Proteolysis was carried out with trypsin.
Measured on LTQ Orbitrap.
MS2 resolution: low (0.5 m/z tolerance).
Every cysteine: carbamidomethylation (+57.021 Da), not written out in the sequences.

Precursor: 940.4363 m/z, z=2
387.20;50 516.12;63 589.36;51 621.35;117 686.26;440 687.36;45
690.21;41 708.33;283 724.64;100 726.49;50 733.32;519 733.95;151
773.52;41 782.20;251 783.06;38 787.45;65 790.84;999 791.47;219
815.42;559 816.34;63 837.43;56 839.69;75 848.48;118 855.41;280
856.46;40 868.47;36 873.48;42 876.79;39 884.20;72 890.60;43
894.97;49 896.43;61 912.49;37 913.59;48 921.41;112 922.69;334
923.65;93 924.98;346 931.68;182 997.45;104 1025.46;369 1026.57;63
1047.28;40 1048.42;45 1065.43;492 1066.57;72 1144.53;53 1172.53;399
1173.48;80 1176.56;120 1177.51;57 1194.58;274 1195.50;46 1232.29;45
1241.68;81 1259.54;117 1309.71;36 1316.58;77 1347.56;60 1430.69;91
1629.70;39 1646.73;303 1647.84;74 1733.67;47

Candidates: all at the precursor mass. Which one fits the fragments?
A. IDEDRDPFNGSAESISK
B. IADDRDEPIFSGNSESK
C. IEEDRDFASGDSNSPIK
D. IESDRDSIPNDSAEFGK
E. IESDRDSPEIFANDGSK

Option B, IADDRDEPIFSGNSESK. b and y ions with a match: 3 for A, 20 for B, 2 for C, 3 for D and 3 for E.

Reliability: 99%
Peak identities:
387.20: a4
621.35: y6
686.26: b6
687.36: b6 isotope
690.21: y7-H2O
708.33: y7
733.32: y13++
787.45: a7
790.84: y14++
815.42: b7
816.34: b7 isotope
837.43: y8-H2O
848.48: y15++
855.41: y8
856.46: y8 isotope
912.49: b8
931.68: prec-H2O++
997.45: a9
1025.46: b9
1026.57: b9 isotope
1048.42: y10-NH3
1065.43: y10
1066.57: y10 isotope
1144.53: a10
1172.53: b10
1173.48: b10 isotope
1176.56: y11-H2O
1194.58: y11
1195.50: y11 isotope
1241.68: b11-H2O
1259.54: b11
1309.71: y12
1316.58: b12
1430.69: b13
1629.70: b15-NH3
1646.73: b15
1647.84: b15 isotope
1733.67: b16